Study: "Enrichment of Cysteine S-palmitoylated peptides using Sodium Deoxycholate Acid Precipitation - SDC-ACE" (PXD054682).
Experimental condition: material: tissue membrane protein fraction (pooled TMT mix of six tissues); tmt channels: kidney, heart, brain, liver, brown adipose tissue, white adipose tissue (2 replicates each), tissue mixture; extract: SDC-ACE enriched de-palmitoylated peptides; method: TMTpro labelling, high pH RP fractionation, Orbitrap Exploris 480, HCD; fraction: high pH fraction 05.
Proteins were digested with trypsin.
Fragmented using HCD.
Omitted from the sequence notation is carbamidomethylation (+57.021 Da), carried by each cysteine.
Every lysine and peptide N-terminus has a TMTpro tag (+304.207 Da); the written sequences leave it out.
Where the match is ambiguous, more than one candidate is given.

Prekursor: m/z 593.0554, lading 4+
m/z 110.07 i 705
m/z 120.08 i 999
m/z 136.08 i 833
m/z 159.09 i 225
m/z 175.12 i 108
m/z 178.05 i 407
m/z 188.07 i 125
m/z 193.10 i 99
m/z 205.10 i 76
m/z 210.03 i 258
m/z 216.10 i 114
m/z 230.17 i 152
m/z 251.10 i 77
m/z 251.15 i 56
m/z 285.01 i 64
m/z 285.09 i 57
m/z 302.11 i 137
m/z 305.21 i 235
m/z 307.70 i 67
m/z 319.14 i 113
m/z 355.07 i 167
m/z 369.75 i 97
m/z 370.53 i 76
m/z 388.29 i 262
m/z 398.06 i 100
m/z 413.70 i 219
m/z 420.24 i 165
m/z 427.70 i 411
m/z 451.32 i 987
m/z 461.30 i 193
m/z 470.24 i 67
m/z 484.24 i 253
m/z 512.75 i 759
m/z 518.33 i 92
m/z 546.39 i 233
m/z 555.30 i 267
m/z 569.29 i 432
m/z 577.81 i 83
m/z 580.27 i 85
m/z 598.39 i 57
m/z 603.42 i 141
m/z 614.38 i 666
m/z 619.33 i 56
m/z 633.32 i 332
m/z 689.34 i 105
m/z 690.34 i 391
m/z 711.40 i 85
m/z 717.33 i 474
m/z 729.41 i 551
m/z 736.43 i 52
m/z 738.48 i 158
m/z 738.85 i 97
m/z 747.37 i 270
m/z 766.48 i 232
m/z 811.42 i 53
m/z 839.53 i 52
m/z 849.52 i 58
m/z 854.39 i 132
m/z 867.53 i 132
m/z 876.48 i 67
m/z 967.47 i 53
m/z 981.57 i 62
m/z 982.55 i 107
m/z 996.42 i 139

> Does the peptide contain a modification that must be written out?
No, none.

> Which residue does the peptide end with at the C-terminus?
K, that is, lysine.

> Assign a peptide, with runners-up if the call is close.
DCHHLGIQNNFDYK 0.99

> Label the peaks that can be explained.
immonium H at 110.07; immonium F at 120.08; immonium Y at 136.08; HL internal at 251.15; intact tag at 305.21; y2++ at 307.70; b1 at 420.24; b4++ at 427.70; y1 at 451.32; b5++ at 484.24; b6++ at 512.75; b7++ at 569.29; b2 at 580.27; y2 at 614.38; b8++ at 633.32; a3 at 689.34; b9++ at 690.34; y3-H2O at 711.40; b3 at 717.33; y3 at 729.41; b10-NH3++ at 738.85; b10++ at 747.37; b4 at 854.39; y4 at 876.48; b5 at 967.47

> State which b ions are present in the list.
b1, b2, b3, b4, b5, b6, b7, b8, b9 and b10.

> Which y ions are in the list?
y1, y2, y3 and y4.

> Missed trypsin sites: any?
No.

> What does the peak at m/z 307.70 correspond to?
m/z 307.70: y2++, the last 2 residues (YK), charge 2+.